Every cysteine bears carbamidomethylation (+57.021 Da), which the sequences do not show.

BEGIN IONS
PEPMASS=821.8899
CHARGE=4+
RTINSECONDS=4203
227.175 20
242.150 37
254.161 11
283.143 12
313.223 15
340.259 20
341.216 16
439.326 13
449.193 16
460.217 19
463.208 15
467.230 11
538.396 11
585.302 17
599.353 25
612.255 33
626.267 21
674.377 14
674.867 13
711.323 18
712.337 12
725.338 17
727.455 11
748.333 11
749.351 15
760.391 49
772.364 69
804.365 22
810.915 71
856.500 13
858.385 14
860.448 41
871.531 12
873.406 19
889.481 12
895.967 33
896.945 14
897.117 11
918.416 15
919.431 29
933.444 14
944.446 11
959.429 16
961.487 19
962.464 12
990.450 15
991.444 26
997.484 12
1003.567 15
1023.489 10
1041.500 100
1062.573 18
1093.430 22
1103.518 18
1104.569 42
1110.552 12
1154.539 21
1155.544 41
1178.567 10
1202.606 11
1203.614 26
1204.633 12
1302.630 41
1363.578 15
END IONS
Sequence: GVTFDGNAAEDTGGAMAVTGDGSVTFEKPEVVR, probability 90%
Chemical formula: C139H218N38O52S
Monoisotopic mass: 3283.5303 Da
Precursor error: +0.1 ppm
Backbone bonds with an ion: 11 of 32
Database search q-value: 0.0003
Source protein: Uncharacterized protein (Esi_0115_0034, D7FHY2)
Position in protein: 319-351
Precursor neutral mass: 3283.530 Da
Fragment matches: 599.353: y5, 674.377: y12 2+, 727.455: y6, 760.391: y14 2+, 810.915: y15 2+, 856.500: y7, 860.448: y16 2+, 895.967: y17 2+, 961.487: y18 2+, 1003.567: y8, 1104.569: y22 2+, 1363.578: b15

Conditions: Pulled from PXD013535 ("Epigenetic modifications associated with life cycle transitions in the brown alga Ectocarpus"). Sample source (organism): Ectocarpus siliculosus. The sample: strain: Ec32; material: histones from isolated nuclei; extract: acid-extracted histones, SDS-PAGE gel band, protease digest. Proteolysis: trypsin. Acquisition details: instrument Q Exactive HF-X, fragmentation HCD.